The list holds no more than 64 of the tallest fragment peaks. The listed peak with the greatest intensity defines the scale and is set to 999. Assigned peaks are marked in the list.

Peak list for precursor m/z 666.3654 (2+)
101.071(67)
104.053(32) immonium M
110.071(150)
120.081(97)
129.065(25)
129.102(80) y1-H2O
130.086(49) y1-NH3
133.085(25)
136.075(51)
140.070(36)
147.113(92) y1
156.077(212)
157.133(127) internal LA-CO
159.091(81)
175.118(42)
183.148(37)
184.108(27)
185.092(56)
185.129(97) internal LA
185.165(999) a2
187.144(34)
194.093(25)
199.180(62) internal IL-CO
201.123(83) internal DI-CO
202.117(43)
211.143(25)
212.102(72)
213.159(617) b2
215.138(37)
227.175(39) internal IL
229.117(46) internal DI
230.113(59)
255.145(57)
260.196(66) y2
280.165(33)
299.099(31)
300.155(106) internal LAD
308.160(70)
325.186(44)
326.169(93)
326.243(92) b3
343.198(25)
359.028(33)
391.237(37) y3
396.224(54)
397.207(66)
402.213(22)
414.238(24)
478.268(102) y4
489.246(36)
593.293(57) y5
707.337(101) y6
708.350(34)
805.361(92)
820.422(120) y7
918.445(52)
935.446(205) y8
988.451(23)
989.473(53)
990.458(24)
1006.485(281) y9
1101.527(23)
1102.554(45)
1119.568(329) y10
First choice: VILADINDSMLK
Match probability: 99%
Alternatives: none
PTMs: none
Formula: C58H102N14O19S
Mass error: -0.3 ppm
Cleavages seen: 10 of 11
Neutral mass: 1330.716 Da
Order not fixed by the main ion series: V1-I2

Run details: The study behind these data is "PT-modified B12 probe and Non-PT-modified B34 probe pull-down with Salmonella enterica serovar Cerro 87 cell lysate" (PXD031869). Biological source: Salmonella enterica subsp. enterica serovar Cerro. Conditions of this sample: strain: Cerro 87; material: cell lysate pull-down; medium: LB; treatment: PT-modified DNA probe B12 pull-down. Cleavage enzyme: trypsin. Run on Q Exactive.